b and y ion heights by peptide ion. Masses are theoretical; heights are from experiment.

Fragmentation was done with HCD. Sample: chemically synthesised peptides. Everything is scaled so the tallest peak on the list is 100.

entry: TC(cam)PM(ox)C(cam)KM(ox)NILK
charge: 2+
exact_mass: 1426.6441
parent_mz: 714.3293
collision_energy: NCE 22
data:
  147.113: 4  # y1+
  260.197: 4  # y2+
  262.086: 19  # b2+
  583.790: 100  # y9++
  584.734: 6  # b9++
  641.277: 8  # b10++
  663.805: 7  # y10++
  922.485: 2  # y7+
  1166.573: 22  # y9+
  1168.462: 2  # b9+
  1281.546: 2  # b10+

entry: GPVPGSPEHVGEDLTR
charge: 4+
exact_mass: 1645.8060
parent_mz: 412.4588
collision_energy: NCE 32
data:
  155.081: 100  # b2+
  175.119: 28  # y1+
  254.150: 21  # b3+
  276.167: 29  # y2+
  384.860: 2  # y10+++
  389.251: 24  # y3+
  408.224: 17  # b5+
  463.738: 13  # y8++
  465.228: 3  # y13+++
  495.256: 5  # b6+
  504.278: 10  # y4+
  528.259: 3  # y9++
  576.786: 8  # y10++
  633.320: 3  # y5+
  686.331: 2  # b14++
  690.342: 31  # y6+
  789.410: 14  # y7+
  926.469: 4  # y8+

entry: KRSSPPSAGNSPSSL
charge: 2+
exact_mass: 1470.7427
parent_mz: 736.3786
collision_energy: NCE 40
data:
  132.102: 14  # y1+
  219.134: 42  # y2+
  285.203: 12  # b2+
  306.166: 20  # y3+
  370.706: 6  # b7++
  372.235: 5  # b3+
  403.219: 100  # y4+
  406.225: 7  # b8++
  434.735: 12  # b9++
  459.267: 32  # b4+
  490.251: 20  # y5+
  491.757: 24  # b10++
  535.273: 31  # b11++
  556.320: 13  # b5+
  583.799: 9  # b12++
  604.294: 2  # y6+
  627.315: 7  # b13++
  653.373: 9  # b6+
  670.831: 2  # b14++
  740.405: 16  # b7+
  811.442: 26  # b8+
  868.464: 30  # b9+
  916.437: 3  # y10+
  982.506: 44  # b10+
  1013.490: 10  # y11+
  1069.538: 36  # b11+

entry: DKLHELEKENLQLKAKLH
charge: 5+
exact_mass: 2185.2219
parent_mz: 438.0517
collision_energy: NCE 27
data:
  156.077: 100  # y1+
  234.650: 17  # y4++
  244.129: 7  # b2+
  247.640: 31  # b4++
  269.161: 22  # y2+
  298.698: 4  # y5++
  312.161: 14  # b5++
  317.543: 3  # y8+++
  355.240: 13  # y6++
  357.213: 3  # b3+
  368.703: 7  # b6++
  374.865: 7  # b9+++
  397.256: 11  # y3+
  412.879: 2  # b10+++
  419.269: 9  # y7++
  433.224: 16  # b7++
  450.574: 6  # b11+++
  468.293: 52  # y4+
  475.811: 19  # y8++
  484.284: 15  # y12+++
  493.260: 12  # b12+++
  494.272: 29  # b4+
  497.272: 18  # b8++
  521.979: 41  # y13+++
  532.832: 21  # y9++
  561.793: 9  # b9++
  564.993: 52  # y14+++
  596.388: 13  # y5+
  597.354: 15  # y10++
  610.679: 12  # y15+++
  618.815: 4  # b10++
  623.315: 6  # b5+
  640.030: 4  # b16+++
  648.374: 6  # y16+++
  661.401: 13  # y11++
  675.357: 11  # b11++
  709.472: 9  # y6+
  725.922: 7  # y12++
  739.386: 7  # b12++
  865.441: 3  # b7+

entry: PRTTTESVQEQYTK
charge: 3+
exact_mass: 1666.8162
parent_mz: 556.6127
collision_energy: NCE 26
data:
  147.113: 11  # y1+
  248.160: 11  # y2+
  254.161: 1  # b2+
  270.145: 3  # y4++
  279.156: 4  # b5++
  334.666: 7  # y5++
  343.677: 15  # b6++
  355.209: 1  # b3+
  387.193: 32  # b7++
  398.695: 17  # y6++
  411.224: 12  # y3+
  436.727: 6  # b8++
  448.230: 12  # y7++
  456.257: 4  # b4+
  491.746: 7  # y8++
  500.757: 12  # b9++
  539.282: 17  # y4+
  556.267: 100  # y9++
  565.278: 6  # b10++
  606.791: 2  # y10++
  629.307: 5  # b11++
  668.325: 46  # y5+
  686.347: 26  # b6+
  710.839: 3  # b12++
  761.363: 3  # b13++
  773.379: 44  # b7+
  796.384: 76  # y6+
  872.447: 20  # b8+
  895.452: 8  # y7+
  982.484: 9  # y8+
  1000.506: 2  # b9+

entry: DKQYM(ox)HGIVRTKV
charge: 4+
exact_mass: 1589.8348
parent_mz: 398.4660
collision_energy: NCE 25
data:
  118.086: 16  # y1+
  244.129: 17  # b2+
  246.181: 2  # y2+
  303.859: 14  # y8+++
  341.647: 9  # b5++
  352.871: 10  # y9+++
  358.245: 3  # y6++
  386.756: 59  # y7++
  407.225: 35  # y10+++
  410.176: 14  # b6++
  449.228: 4  # b11+++
  449.912: 45  # y11+++
  455.285: 100  # y8++
  491.926: 34  # b12+++
  495.229: 3  # b8++
  503.330: 3  # y4+
  528.803: 12  # y9++
  535.251: 21  # b4+
  602.398: 5  # y5+
  610.334: 3  # y10++
  772.504: 3  # y7+

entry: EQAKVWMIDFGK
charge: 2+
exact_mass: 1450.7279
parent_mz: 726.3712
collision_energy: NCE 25
data:
  147.113: 21  # y1+
  204.134: 31  # y2+
  258.108: 25  # b2+
  329.146: 18  # b3+
  351.203: 87  # y3+
  457.241: 13  # b4+
  466.230: 44  # y4+
  556.309: 41  # b5+
  579.314: 8  # y5+
  597.821: 29  # y10++
  661.850: 29  # y11++
  710.354: 35  # y6+
  742.388: 6  # b6+
  873.429: 5  # b7+
  896.433: 100  # y7+
  986.513: 14  # b8+
  995.502: 72  # y8+
  1101.540: 42  # b9+
  1123.597: 30  # y9+
  1194.634: 39  # y10+
  1305.630: 5  # b11+

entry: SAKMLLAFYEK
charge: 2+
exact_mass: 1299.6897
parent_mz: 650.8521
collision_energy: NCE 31
data:
  147.113: 23  # y1+
  159.076: 10  # b2+
  276.155: 22  # y2+
  287.171: 19  # b3+
  358.212: 8  # b7++
  418.212: 50  # b4+
  431.746: 1  # b8++
  439.219: 37  # y3+
  513.278: 2  # b9++
  531.296: 25  # b5+
  571.818: 48  # y9++
  586.287: 35  # y4+
  607.336: 6  # y10++
  644.380: 11  # b6+
  657.324: 48  # y5+
  715.417: 12  # b7+
  770.408: 59  # y6+
  862.486: 12  # b8+
  883.492: 88  # y7+
  1014.533: 100  # y8+
  1025.549: 4  # b9+
  1142.628: 14  # y9+
  1154.591: 3  # b10+

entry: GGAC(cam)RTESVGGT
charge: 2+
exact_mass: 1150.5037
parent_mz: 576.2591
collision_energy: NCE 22
data:
  115.050: 1  # b2+
  120.066: 10  # y1+
  177.087: 14  # y2+
  186.087: 2  # b3+
  234.108: 14  # y3+
  333.177: 12  # y4+
  346.118: 2  # b4+
  410.174: 2  # b8++
  420.209: 11  # y5+
  459.709: 12  # b9++
  483.719: 1  # y9++
  488.219: 21  # b10++
  502.219: 4  # b5+
  516.730: 39  # b11++
  519.238: 4  # y10++
  549.251: 4  # y6+
  603.267: 3  # b6+
  650.299: 2  # y7+
  732.309: 20  # b7+
  806.400: 3  # y8+
  819.341: 20  # b8+
  918.410: 100  # b9+
  966.431: 4  # y9+
  975.431: 26  # b10+
  1032.453: 10  # b11+

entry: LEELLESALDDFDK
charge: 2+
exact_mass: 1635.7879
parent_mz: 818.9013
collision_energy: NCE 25
data:
  147.113: 23  # y1+
  243.134: 93  # b2+
  372.177: 100  # b3+
  485.261: 65  # b4+
  524.235: 13  # y4+
  598.345: 28  # b5+
  639.262: 28  # y5+
  697.838: 9  # y12++
  727.387: 17  # b6+
  752.346: 31  # y6+
  814.419: 16  # b7+
  823.383: 30  # y7+
  885.456: 12  # b8+
  910.415: 67  # y8+
  1039.458: 98  # y9+
  1152.542: 57  # y10+
  1265.626: 15  # y11+
  1394.669: 22  # y12+